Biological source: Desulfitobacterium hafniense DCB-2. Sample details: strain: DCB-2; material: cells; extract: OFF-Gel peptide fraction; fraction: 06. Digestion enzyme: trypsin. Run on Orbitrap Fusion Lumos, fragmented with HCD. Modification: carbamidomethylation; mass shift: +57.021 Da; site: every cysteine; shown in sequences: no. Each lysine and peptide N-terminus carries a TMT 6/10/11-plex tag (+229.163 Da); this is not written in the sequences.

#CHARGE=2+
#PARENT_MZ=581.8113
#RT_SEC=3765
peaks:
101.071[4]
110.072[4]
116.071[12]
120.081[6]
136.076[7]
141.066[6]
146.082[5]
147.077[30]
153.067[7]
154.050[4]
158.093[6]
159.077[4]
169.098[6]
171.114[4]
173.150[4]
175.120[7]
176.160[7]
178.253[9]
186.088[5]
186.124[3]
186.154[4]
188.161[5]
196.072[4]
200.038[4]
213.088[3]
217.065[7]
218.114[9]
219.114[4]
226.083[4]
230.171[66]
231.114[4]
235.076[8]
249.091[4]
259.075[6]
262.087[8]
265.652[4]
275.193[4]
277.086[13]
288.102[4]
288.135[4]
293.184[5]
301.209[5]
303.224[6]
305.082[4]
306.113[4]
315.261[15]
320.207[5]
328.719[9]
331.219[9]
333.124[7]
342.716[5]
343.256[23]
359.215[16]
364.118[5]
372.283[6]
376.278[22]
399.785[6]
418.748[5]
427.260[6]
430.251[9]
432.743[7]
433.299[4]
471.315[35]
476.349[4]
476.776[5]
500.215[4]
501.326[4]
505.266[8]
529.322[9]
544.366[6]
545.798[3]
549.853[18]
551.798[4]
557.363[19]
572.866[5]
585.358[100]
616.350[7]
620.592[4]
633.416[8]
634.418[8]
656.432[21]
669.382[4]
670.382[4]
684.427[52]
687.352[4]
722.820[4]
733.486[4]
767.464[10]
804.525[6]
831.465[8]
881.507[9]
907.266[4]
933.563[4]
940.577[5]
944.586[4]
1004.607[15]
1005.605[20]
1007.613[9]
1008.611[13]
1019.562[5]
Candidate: IQNVM[Oxidation]NAQ
Reliability: confident
Modifications: oxidation on M5; Elemental formula: C45[13C]4H84N13[15N]O16S; Explained intensity: 43%; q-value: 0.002; Protein's organism: Desulfitobacterium hafniense; Neutral mass: 1161.608 Da; Cleavage: one end was not made by the enzyme
Fragment matches:
147.077,y1
218.114,y2
343.256,b1
471.315,b2
585.358,b3
684.427,b4
831.465,b5
767.464,b5-CH4SO
881.507,b6-CH4SO
315.261,a1
557.363,a3
656.432,a4
333.124,internal M[Oxidation]NA
101.071,immonium Q
230.171,tag ion